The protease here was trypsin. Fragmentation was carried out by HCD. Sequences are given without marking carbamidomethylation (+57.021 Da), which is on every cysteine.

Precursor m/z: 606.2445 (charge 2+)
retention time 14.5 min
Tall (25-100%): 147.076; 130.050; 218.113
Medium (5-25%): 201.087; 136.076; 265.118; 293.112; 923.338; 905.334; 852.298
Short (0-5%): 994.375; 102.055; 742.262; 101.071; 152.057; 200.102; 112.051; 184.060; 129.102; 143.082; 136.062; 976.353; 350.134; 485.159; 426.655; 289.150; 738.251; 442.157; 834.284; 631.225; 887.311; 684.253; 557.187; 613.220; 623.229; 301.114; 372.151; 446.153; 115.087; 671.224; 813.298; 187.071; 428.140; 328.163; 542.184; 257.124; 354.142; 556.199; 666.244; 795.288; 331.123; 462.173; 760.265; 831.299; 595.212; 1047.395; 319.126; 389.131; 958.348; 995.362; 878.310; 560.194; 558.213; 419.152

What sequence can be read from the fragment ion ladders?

The precursor ion at m/z 606.2445 carries charge 2+, so its neutral mass is 1210.474 Da.

y ladder as read from the C-terminus, with water plus a proton (19.018) as the base:
y1 147.076: +128.058 = Q
y2 218.113: +71.037 = A
y3 289.150: +71.037 = A
From the final y ion to the whole peptide (MH+): 922.33 = a gap, not read here

b series, reading in from the N-terminus, initial value a proton (1.007):
b2 293.112: +292.105 = a gap (could be E + Y, in either order)
b3 350.134: +57.022 = G
b 623.229: +273.095 = a gap (could be C(+57.02) + L/I, or S + W, in either order)
b 738.251: +115.022 = D
b 852.298: +114.047 = maybe N, or G + G
b 923.338: +71.040 = A
b 994.375: +71.037 = A
From the last b ion to the whole peptide (MH+ - H2O): 199.10 = a gap (could be A + Q, in either order)

Combined: {292.105}G{273.095}D{114.047}AAAQ. These steps give only the mass of each gap.

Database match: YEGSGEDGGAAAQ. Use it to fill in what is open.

- YE: calculated 292.106, observed 292.105
- SGE: calculated 273.096, observed 273.095
- GG: calculated 114.043, observed 114.047
Total: 1210.474 Da calculated, 1210.474 Da from the precursor.

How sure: 99%
Ion assignments: 147.08 y1+ | 130.05 y1-NH3+ | 218.11 y2+ | 201.09 y2-NH3+ | 136.08 Y immonium | 265.12 a2+ | 293.11 b2+ | 923.34 b10+ | 905.33 b10-H2O+ | 852.30 b9+ | 994.38 b11+ | 102.06 E immonium | 101.07 Q immonium | 200.10 y2-H2O+ | 143.08 int AA | 350.13 b3+ | 289.15 y3+ | 738.25 b7+ | 834.28 b9-H2O+ | 623.23 b6+ | 301.11 int DGGA | 115.09 int AA-CO | 187.07 int EG | 257.12 int GGAA | 331.12 int EGSG | 1047.40 b12-H2O+ | 389.13 int SGED | 419.15 b4-H2O+